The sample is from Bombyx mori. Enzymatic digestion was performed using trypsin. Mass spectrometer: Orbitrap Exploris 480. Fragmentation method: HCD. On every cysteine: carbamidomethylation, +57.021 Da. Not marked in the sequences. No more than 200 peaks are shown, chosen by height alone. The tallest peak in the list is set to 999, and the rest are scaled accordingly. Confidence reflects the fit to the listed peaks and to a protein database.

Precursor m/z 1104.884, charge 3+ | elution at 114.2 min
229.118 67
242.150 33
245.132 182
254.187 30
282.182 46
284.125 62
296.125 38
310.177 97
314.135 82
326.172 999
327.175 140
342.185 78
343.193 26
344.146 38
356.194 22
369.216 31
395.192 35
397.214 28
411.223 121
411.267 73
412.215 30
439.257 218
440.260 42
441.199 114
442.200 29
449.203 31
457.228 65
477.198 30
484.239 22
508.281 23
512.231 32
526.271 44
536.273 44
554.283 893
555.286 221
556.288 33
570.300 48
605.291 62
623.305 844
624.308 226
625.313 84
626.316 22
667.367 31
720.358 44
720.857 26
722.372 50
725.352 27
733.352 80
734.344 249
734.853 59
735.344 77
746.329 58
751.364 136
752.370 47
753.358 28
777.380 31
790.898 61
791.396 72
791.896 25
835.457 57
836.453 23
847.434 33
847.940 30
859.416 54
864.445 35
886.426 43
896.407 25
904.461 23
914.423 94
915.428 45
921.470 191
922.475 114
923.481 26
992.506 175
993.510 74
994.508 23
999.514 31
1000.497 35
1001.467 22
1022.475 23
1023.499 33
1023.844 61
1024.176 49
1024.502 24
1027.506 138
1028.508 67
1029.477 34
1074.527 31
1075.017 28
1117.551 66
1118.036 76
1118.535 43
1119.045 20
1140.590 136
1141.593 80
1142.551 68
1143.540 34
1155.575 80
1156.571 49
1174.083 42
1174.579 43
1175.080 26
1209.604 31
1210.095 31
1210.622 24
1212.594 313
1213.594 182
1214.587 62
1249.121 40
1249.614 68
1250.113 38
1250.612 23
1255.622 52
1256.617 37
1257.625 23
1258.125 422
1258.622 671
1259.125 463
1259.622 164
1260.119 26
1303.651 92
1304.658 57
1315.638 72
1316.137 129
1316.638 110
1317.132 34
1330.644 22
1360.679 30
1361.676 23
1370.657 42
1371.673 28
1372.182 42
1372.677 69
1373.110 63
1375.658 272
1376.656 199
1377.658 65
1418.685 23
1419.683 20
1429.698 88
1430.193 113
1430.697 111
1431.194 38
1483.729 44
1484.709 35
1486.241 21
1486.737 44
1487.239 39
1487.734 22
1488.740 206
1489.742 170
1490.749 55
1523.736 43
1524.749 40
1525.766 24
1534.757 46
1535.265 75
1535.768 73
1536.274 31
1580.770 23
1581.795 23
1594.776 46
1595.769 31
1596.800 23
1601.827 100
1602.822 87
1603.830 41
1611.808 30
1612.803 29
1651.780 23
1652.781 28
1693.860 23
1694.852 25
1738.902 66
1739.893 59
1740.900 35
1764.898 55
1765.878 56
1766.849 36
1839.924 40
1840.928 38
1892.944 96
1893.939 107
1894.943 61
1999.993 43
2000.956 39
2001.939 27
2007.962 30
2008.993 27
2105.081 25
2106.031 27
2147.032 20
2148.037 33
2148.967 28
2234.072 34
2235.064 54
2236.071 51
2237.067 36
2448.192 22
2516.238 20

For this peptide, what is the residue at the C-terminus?
Lysine, i.e. K.

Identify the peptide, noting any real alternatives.
#1 MLPLDLDPALSFCTHLLYGYAGIQPDTYK (secure)

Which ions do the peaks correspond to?
internal PLD (326.172), internal PLDLD (554.283), y5 (623.305), y22++ 13C (1258.622), y22++ 13C2 (1259.125), y22++ (1258.125), y11 (1212.594), y12 (1375.658), y6-NH3 (734.344), y5 13C (624.308), internal PLDLD 13C (555.286), internal LPLD (439.257), y13 (1488.740), y12 13C (1376.656), y8 (921.470), b2 (245.132), y11 13C (1213.594), y9 (992.506), y13 13C (1489.742), y22++ 13C3 (1259.622), internal PLD 13C (327.175), y6 (751.364), y23++ 13C (1316.137), y3 (411.223), y8 13C (922.475), internal DLDP (441.199), y25++ 13C (1430.193), y25++ 13C2 (1430.697), y23++ 13C2 (1316.638), y14 (1601.827), y2 (310.177), y25++ (1429.698), y14 13C (1602.822), y5 13C2 (625.313), internal PDT (314.135), y6-H2O (733.352), y10 (1155.575), b3 (342.185), y6-NH3 13C (735.344), y27++ 13C (1535.265), y9 13C (993.510), y27++ 13C2 (1535.768), y23++ (1315.638), y22-NH3++ (1249.614), internal LD (229.118), y15 (1738.902), y19++ (1117.551), y12 13C2 (1377.658), internal LDLD (457.228), internal DPA (284.125), y11 13C2 (1214.587), y5-H2O (605.291), y15 13C (1739.893), y13 13C2 (1490.749), y19 13C (2235.064), y19 13C2 (2236.071), y10 13C (1156.571), b5 (570.300), y6 13C (752.370), y27++ (1534.757), internal PAL (282.182), y26++ 13C (1486.737), y20++ 13C (1174.579), y17 (1999.993), y20++ (1174.083), internal LPLD 13C (440.260), y14 13C2 (1603.830), y22-H2O++ (1249.121), y16 (1839.924), y26++ 13C2 (1487.239), y25++ 13C3 (1431.194), y22-NH3++ 13C (1250.113), internal DLD (344.146), internal PDT-H2O (296.125), y16 13C (1840.928), y19 13C3 (2237.067), y15 13C2 (1740.900), y7 (864.445), y17++ (1000.497), y23++ 13C3 (1317.132), y19 (2234.072), internal PLDLD 13C2 (556.288), internal IQ (242.150), y18 13C (2148.037), y7-NH3 (847.434), internal CTHL (512.231), internal PALS (369.216), y21++ (1209.604), y27++ 13C3 (1536.274), internal PDTY (477.198), internal DLDP 13C (442.200), y20++ 13C2 (1175.080), y8 13C2 (923.481), y9 13C2 (994.508), y22-NH3++ 13C2 (1250.612), y5 13C3 (626.316), y26++ 13C3 (1487.734), y26++ (1486.241), y18 (2147.032)

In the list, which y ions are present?
y2, y3, y5, y6, y7, y8, y9, y10, y11, y12, y13, y14, y15, y16, y17, y18, y19, y20, y21, y22, y23, y25, y26 and y27.

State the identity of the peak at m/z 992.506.
m/z 992.506 is labelled y9, which refers to the last 9 residues (AGIQPDTYK), charge 1+.

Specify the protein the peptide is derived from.
GH18 domain-containing protein (692387, A0A8R2M2C1), residues 49 to 77 (shared; other genes: 1).